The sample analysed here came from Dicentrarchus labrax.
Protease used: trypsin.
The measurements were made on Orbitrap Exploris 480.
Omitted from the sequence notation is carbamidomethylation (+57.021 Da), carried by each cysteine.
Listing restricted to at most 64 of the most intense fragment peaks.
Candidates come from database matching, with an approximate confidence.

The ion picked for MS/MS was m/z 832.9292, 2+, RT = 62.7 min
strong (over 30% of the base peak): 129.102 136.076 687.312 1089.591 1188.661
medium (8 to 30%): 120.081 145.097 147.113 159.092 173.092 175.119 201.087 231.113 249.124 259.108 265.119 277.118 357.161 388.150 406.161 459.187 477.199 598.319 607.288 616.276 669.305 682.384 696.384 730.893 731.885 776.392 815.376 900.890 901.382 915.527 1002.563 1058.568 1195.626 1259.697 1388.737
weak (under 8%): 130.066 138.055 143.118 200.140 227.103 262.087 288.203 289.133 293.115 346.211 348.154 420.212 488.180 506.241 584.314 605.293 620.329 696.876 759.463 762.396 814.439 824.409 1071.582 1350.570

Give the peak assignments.
175.119 y1 +R
288.203 y2 +I
915.527 y8
1002.563 y9 +S
1089.591 y10 +S
1188.661 y11 +V
1259.697 y12 +A
1388.737 y13 +E
277.118 b2 +EF
406.161 b3 +E
477.199 b4 +A
1071.582 y10-H2O
259.108 b2-H2O
388.150 b3-H2O
459.187 b4-H2O
249.124 a2
824.409 prec-NH3++
173.092 int(EA-CO)
201.087 int(EA)
348.154 int(FEA)
120.081 immonium F

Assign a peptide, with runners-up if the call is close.
EFEAVSSGTQVEIIR
ID confidence: 99%
Other candidates: none

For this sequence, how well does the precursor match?
A theoretical m/z of 832.9281 puts the error at +1.3 ppm.